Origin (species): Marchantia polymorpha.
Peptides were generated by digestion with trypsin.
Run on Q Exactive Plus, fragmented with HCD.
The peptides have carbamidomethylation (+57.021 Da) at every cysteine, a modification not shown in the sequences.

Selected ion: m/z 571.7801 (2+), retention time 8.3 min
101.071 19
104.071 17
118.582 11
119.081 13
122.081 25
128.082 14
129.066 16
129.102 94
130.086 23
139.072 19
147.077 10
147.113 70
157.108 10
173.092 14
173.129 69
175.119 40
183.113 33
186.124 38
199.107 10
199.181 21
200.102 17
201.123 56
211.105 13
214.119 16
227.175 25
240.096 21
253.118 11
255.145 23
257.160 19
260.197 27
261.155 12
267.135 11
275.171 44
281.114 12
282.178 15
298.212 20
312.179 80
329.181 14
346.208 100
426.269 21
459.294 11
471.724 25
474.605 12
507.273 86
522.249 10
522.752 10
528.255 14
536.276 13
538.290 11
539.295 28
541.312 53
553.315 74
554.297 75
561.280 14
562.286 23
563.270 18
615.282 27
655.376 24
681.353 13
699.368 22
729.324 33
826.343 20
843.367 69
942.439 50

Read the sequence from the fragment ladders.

The neutral mass of the precursor (m/z 571.7801, 2+) is 1141.546 Da.

Here is the y series, read from the C-terminus and starting from water plus a proton (19.018):
y1 175.119: +156.101 = R
y2 312.179: +137.060 = H
y4 528.255: +216.076 = possibly D + T, or E + S
y5 615.282: +87.027 = S
y6 729.324: +114.042 = N
y7 843.367: +114.043 = N
y8 942.439: +99.072 = V
MH+ exceeds the last y ion by 200.11, corresponding to possibly L/I + S, or T + V

Putting the steps together: (200.11 Da)VNNS(216.076 Da)HR. This is not a full sequence.

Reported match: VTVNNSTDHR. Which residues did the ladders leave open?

- VT: calculated 200.116, observed 200.11
- TD: calculated 216.075, observed 216.076
Peptide mass: 1141.548 Da (calculated).

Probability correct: 0.99
Identified fragments:
175.12 → y1 +R
312.18 → y2 +H
528.26 → y4 +TD
615.28 → y5 +S
729.32 → y6 +N
843.37 → y7 +N
942.44 → y8 +V
471.72 → y8^2
522.25 → y9^2 +T
201.12 → b2 +VT
157.11 → y1-H2O
826.34 → y7-NH3
183.11 → b2-H2O
282.18 → b3-H2O
173.13 → a2
563.27 → precursor-NH3^2
522.75 → y9^2 M+1